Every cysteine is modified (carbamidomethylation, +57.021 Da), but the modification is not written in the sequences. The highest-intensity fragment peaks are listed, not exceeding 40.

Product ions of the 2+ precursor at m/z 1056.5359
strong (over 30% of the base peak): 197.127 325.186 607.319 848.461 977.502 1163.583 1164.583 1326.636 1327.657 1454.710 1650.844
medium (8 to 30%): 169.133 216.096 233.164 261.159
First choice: LFSNPVQYWEIQPSTFR
Confidence: 0.99
Modifications: none; Chemical formula: C100H142N24O27; Explained intensity: 84%; Backbone bonds with an ion: 7 of 16; Protein's organism: Homo sapiens; Observed mass: 2111.057 Da
Identified fragments:
y5 607.319
y7 848.461
y8 977.502
y9 1163.583
y10 1326.636
y11 1454.710
b2 261.159
a2 233.164
internal PV-CO 169.133
internal PV 197.127
internal PVQ 325.186
y9 isotope 1164.583

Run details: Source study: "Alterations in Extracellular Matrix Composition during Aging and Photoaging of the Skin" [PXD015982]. The origin of the sample is Homo sapiens. Conditions of this sample: material: skin, hip. Proteins were cut into peptides with trypsin. MS instrument: LTQ Orbitrap Velos.